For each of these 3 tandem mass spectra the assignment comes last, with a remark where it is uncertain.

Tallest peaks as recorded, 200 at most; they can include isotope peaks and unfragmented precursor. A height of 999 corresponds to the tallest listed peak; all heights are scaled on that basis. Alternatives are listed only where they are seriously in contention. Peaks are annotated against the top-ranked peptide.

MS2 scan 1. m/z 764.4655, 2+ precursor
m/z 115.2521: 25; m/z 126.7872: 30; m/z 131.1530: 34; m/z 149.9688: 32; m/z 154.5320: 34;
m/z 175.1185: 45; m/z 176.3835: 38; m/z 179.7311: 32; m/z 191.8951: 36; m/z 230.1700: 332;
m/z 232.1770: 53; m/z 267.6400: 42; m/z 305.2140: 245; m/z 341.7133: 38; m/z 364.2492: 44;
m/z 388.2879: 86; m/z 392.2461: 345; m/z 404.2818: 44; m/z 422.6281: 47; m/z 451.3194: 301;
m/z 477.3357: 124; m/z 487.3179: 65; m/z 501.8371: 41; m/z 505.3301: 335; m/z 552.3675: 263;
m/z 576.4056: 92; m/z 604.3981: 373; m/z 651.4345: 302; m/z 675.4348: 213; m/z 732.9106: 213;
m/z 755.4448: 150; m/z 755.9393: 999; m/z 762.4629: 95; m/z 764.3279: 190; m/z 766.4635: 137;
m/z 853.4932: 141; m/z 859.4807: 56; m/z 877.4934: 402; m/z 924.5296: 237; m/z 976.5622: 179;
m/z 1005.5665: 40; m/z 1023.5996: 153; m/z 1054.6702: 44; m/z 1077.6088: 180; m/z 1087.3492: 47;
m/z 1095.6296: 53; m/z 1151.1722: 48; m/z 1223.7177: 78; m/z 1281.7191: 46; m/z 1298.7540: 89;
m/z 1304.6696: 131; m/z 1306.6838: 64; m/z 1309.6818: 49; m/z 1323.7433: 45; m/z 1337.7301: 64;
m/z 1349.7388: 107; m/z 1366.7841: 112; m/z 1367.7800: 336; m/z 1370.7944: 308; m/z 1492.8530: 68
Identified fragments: y1 451.3194, y2 552.3675, y3 651.4345, y4 766.4635, y5 853.4932, y6 924.5296, y7 1023.5996, b1 392.2461, b2 505.3301, b3 604.3981, b4 675.4348, b5 762.4629, b6 877.4934, b7 976.5622, b8 1077.6088, b2-H2O 487.3179, b6-H2O 859.4807, a1 364.2492, a2 477.3357, a3 576.4056, tag ion 305.2140
Peptide candidates:
* (+304.21)-SIVASDVTK(+304.21) | 99%
Molecular formula: C55[13C]14H120N12[15N]4O21 | Theoretical neutral mass: 1526.9165 Da | Share of listed intensity explained: 50% | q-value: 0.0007 | Observed mass: 1526.916 Da | Peptide ends: one end was not made by the enzyme

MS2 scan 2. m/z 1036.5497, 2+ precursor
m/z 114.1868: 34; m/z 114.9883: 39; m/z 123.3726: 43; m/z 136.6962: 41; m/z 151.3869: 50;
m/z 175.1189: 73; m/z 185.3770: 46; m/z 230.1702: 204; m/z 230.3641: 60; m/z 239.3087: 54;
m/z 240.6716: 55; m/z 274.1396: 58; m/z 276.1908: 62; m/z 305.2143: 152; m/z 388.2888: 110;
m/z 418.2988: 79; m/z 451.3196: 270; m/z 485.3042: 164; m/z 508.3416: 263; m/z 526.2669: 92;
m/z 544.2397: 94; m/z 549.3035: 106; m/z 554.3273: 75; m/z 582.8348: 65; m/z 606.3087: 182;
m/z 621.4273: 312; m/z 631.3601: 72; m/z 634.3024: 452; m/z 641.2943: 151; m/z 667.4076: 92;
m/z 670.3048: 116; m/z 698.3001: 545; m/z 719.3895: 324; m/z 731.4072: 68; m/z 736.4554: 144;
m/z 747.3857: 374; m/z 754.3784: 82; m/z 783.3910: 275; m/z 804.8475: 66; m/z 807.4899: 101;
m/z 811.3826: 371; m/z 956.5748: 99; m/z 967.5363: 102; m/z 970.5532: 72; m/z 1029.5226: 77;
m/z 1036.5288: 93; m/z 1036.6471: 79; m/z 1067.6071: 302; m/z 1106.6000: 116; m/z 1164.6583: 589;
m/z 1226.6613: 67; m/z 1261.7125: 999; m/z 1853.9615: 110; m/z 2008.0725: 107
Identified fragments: y1 451.3196, y2 508.3416, y3 621.4273, y4 736.4554, y5 807.4899, y6 970.5532, y7 1067.6071, y8 1164.6583, y8 2+ 582.8348, y9 1261.7125, y9 2+ 631.3601, b2 549.3035, b3 698.3001, b4 811.3826, b2-CH4SO 485.3042, b3-CH4SO 634.3024, b4-CH4SO 747.3857, a3 670.3048, a4 783.3910, internal PPPYA 526.2669, internal PPYAD 544.2397, internal PPPYAD 641.2943, tag ion 305.2143
Peptide candidates:
* [+304.2071]-PM[+15.9949]C[+45.9877]IPPPYADLGK[+304.2071] | 65%
* [+304.2071]-P[+15.9949]MC[+45.9877]IPPPYADLGK[+304.2071] | 25%
Observed mass: 2071.085 Da

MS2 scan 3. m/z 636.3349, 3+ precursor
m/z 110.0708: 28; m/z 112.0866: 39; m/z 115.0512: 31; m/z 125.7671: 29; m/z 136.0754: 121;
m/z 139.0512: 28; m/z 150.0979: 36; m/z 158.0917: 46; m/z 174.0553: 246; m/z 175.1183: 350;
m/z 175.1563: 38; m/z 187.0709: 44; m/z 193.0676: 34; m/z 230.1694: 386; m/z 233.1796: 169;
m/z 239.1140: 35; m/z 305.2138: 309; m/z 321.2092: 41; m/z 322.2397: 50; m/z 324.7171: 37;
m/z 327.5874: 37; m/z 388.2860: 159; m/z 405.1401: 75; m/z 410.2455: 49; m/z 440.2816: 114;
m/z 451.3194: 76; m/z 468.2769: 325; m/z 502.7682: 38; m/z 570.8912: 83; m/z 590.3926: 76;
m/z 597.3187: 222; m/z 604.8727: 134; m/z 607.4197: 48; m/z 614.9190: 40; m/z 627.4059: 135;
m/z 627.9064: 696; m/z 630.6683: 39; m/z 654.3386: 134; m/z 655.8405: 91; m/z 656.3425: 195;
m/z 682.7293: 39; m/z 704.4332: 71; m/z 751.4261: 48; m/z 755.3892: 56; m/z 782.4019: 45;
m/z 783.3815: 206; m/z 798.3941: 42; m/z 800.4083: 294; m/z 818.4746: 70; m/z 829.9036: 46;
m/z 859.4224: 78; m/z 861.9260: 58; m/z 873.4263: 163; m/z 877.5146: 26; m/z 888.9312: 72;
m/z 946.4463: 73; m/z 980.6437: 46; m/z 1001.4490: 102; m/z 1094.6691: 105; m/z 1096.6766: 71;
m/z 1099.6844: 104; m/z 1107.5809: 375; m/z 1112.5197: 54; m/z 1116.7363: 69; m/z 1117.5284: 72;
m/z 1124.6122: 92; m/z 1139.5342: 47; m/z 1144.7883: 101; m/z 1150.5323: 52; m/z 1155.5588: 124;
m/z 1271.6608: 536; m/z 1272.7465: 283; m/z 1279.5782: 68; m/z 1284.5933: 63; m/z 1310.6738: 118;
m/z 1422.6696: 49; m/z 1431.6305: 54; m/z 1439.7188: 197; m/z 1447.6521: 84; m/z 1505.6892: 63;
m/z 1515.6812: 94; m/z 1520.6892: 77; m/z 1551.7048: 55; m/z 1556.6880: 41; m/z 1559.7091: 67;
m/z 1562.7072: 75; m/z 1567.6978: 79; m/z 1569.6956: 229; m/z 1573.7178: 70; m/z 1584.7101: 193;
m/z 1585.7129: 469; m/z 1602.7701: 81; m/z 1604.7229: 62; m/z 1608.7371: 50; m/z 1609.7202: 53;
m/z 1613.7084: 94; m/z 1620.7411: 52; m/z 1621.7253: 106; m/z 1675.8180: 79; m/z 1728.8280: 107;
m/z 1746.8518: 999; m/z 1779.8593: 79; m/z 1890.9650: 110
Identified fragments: y1 175.1183, y2 607.4197, y6 1124.6122, y8 1310.6738, y8 2+ 655.8405, y9 1439.7188, b1 468.2769, b2 597.3187, b3 654.3386, b4 783.3815, b5 1001.4490, y1-NH3 158.0917, y2-NH3 590.3926, y3-NH3 704.4332, y4-NH3 818.4746, y6-NH3 1107.5809, a1 440.2816, a4 755.3892, internal GEW(+31.99) 405.1401, R-NH3 immonium 112.0866, Y immonium 136.0754, tag ion 305.2138
Peptide candidates:
* (+304.21)-YEGEW(+31.99)ANNK(+304.21)R | 90%
Molecular formula: C71[13C]14H129N19[15N]4O26 | Theoretical neutral mass: 1905.9830 Da | Share of listed intensity explained: 26% | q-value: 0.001 | Observed mass: 1905.983 Da

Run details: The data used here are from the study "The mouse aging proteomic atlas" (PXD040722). The sample is from Mus musculus. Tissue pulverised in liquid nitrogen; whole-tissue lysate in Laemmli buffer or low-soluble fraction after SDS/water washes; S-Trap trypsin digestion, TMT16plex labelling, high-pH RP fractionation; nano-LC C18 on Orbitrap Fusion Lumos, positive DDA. Protease for the digest: trypsin. The instrument in this experiment was Orbitrap Fusion Lumos.